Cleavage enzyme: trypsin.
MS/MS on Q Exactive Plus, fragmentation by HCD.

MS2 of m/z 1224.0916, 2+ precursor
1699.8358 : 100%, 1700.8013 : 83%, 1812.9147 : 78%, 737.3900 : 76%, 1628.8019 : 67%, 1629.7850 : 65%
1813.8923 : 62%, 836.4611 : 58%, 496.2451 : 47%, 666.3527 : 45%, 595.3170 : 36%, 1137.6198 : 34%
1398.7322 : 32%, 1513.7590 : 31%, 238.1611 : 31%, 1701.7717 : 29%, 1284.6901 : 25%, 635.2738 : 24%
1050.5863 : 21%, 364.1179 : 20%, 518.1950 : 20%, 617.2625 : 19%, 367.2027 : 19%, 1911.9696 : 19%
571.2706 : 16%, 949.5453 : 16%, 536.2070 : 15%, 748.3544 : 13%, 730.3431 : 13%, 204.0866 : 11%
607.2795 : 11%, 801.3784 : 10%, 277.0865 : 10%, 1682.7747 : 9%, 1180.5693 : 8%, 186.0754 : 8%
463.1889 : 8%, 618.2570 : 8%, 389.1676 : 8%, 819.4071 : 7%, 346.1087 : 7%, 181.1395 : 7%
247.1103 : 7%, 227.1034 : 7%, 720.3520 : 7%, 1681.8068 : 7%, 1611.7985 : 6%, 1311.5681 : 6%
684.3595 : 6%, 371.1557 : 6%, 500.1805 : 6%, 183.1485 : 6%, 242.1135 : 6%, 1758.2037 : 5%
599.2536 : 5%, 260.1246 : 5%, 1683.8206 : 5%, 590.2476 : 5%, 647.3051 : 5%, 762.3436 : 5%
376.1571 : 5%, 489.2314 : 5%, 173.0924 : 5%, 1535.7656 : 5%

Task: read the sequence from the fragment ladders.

The precursor m/z of 1224.0916 at charge 2+ translates to a neutral mass of 2446.169 Da.

y series, reading in from the C-terminus, initial value water plus a proton (19.018):
y1 181.1395: +162.1217 = R(+6.02)
y2 238.1611: +57.0216 = G
y3 367.2027: +129.0416 = E
y4 496.2451: +129.0424 = E
y5 595.3170: +99.0719 = V
y6 666.3527: +71.0357 = A
y7 737.3900: +71.0373 = A
y8 836.4611: +99.0711 = V
y9 949.5453: +113.0842 = L/I
y10 1050.5863: +101.0410 = T
y11 1137.6198: +87.0335 = S
y12 1284.6901: +147.0703 = F
y13 1398.7322: +114.0421 = N
y14 1513.7590: +115.0268 = D
y15 1628.8019: +115.0429 = D
y16 1699.8358: +71.0339 = A
y17 1812.9147: +113.0789 = L/I
y18 1911.9696: +99.0549 = V
Last y ion to whole peptide (MH+): 535.21 = an unresolved gap

The b series is read from the N-terminus and starts from a proton (1.007):
b2 173.0924: +172.0851 = a gap that may be A + T (this step gives no order)
b3 260.1246: +87.0322 = S
b4 389.1676: +129.0430 = E
b5 536.2070: +147.0394 = M(+15.99)
b6 635.2738: +99.0668 = V
b7 748.3544: +113.0806 = L/I
b8 819.4071: +71.0527 = A

Partial sequence: <gap 172.0851>SEM(ox)VLADDNFSTLVAAVEEGR(+6). Mass does not tell L from I, so L stands for either.

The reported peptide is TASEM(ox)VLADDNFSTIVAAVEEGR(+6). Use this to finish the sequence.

Gap 172.0851 -> TA (172.085)
The peptide's calculated mass is 2446.163 Da.

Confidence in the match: 0.99
Peak identities: b2 (173.09) | y1 (181.14) | y2 (238.16) | b3-H2O (242.11) | int. M(ox)V (247.11) | b3 (260.12) | int. EM(ox) (277.09) | int. SEM(ox)-H2O (346.11) | int. SEM(ox) (364.12) | y3 (367.20) | b4-H2O (371.16) | int. EM(ox)V (376.16) | b4 (389.17) | int. SEM(ox)V (463.19) | y4 (496.25) | b5-H2O (518.20) | b5 (536.21) | b6-CH4SO (571.27) | y5 (595.32) | a6 (607.28) | b6-H2O (617.26) | b6 (635.27) | y6 (666.35) | b7-CH4SO (684.36) | y7-NH3 (720.35) | b7-H2O (730.34) | y7 (737.39) | b7 (748.35) | b8-H2O (801.38) | b8 (819.41) | y8 (836.46) | y9 (949.55) | y10 (1050.59) | y11 (1137.62) | y12 (1284.69) | y13 (1398.73) | y14 (1513.76) | y15 (1628.80) | y16-H2O (1681.81) | y16-NH3 (1682.77) | y16 (1699.84) | y17 (1812.91) | y18 (1911.97)